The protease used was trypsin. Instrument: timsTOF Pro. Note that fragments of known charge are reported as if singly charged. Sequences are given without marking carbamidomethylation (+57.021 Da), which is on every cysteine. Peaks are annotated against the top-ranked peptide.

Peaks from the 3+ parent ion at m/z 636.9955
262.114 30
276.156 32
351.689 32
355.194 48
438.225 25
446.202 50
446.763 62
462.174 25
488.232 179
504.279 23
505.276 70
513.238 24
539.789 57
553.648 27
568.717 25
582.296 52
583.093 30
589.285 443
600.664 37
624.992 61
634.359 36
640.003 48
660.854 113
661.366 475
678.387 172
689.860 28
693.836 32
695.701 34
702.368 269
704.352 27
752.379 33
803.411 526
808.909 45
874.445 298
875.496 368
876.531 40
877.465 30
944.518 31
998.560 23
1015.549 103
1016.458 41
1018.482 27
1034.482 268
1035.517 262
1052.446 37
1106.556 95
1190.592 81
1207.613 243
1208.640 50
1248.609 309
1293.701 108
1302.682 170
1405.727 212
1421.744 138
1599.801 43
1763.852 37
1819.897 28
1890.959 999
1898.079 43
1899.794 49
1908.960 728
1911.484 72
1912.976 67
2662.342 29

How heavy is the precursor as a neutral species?
That works out to 1907.965 Da: (m/z − 1.00728) × 3.

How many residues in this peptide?
Its length is 16 residues.

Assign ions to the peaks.
y(2) 276.16, y(6)^2+ 351.69, y(4) 488.23, b(4) 505.28, y(5) 589.29, b(11)^2+ 660.85, b(6) 661.37, y(6) 702.37, y(13)^2+ 752.38, y(7) 803.41, b(14)-NH3^2+ 808.91, y(8) 874.45, b(7) 875.50, y(9)-H2O 1016.46, b(8)-NH3 1018.48, y(9) 1034.48, b(8) 1035.52, b(9) 1106.56, b(10)-NH3 1190.59, b(10) 1207.61, y(10) 1248.61, b(11)-H2O 1302.68, b(12) 1421.74, y(14)-H2O 1599.80, y(15)-NH3 1763.85, prec 1908.96

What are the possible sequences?
KYNVGVK(+86.04)CATITPDEK
Estimated probability: 90%

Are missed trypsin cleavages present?
1 found, after K1.